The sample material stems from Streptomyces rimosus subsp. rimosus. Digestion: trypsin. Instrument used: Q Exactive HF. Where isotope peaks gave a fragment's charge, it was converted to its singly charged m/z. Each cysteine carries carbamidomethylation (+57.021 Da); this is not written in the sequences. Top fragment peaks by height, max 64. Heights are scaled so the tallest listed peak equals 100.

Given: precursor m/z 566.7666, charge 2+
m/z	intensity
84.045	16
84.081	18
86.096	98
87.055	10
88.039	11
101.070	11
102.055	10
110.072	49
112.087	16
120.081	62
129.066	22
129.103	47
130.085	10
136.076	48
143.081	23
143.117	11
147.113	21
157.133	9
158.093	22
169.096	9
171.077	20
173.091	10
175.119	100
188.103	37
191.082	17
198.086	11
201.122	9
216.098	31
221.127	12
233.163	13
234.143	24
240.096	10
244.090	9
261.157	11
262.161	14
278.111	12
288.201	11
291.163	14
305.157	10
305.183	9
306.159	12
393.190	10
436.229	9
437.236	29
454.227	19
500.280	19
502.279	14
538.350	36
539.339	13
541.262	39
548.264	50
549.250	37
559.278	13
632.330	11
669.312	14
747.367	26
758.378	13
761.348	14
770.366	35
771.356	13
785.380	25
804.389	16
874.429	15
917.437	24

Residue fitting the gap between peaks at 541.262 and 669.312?
With a residue mass of 128.059, glutamine (Q) matches the gap of 128.050.

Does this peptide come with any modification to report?
No modification to report.

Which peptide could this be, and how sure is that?
NTFTQSYGSK
Confidence in the match: confident, 99%

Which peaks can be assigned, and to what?
84.05 is Imm-Q-NH3; 84.08 is Imm-K-NH3; 87.06 is a1; 101.07 is Imm-Q; 120.08 is Imm-F; 129.10 is y1-H2O; 130.09 is y1-NH3; 136.08 is Imm-Y; 147.11 is y1; 188.10 is a2; 198.09 is b2-H2O; 216.10 is b2; 234.14 is y2; 291.16 is y3; 454.23 is y4; 541.26 is y5; 669.31 is y6; 770.37 is y7; 917.44 is y8